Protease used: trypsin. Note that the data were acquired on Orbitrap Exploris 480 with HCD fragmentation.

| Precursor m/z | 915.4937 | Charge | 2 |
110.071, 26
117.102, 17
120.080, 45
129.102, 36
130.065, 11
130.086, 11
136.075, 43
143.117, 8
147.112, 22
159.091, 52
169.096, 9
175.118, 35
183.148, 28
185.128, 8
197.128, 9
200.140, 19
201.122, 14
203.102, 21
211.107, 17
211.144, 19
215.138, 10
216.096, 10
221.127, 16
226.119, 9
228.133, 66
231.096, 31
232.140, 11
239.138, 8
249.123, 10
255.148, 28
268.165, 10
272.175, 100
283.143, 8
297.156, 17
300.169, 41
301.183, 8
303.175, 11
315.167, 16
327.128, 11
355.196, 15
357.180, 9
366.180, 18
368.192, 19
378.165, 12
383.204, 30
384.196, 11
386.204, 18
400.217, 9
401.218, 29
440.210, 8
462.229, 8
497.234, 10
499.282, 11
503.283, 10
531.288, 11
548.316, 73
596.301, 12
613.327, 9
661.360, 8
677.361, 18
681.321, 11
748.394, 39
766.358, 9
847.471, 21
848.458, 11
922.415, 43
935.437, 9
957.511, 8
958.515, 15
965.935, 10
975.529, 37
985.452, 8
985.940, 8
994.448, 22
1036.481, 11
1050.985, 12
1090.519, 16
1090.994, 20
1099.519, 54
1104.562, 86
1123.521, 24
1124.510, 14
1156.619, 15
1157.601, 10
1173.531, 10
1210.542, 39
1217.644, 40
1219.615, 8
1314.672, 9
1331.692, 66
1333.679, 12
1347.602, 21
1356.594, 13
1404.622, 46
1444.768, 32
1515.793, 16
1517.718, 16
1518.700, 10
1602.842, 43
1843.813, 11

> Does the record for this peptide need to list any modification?
No.

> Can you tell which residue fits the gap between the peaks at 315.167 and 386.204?
The gap comes to 71.037. The residue that fits is alanine (A), residue mass 71.037.

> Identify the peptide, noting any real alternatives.
VQSALNIEQVAEPYIR, probability 99%

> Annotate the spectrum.
mz,ion
1104.562,y9+
548.316,y4+
1331.692,y11+
228.133,b2+
136.075,immonium Y
1602.842,y14+
1217.644,y10+
748.394,y6+
975.529,y8+
175.118,y1+
1444.768,y12+
847.471,y7+
200.140,a2+
368.192,b4-H2O+
386.204,b4+
677.361,y5+
211.107,b2-NH3+
297.156,b3-H2O+
1515.793,y13+
315.167,b3+
596.301,b6-NH3+
499.282,b5+
531.288,y4-NH3+
400.217,internal QSAL
1314.672,y11-NH3+
613.327,b6+
957.511,y8-H2O+

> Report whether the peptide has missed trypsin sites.
No site was missed.

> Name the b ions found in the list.
b2, b3, b4, b5 and b6.

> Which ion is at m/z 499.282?
The signal at m/z 499.282 corresponds to b5+, namely the first 5 residues (VQSAL), charge 1+.

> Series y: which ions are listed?
y1, y4, y5, y6, y7, y8, y9, y10, y11, y12, y13 and y14.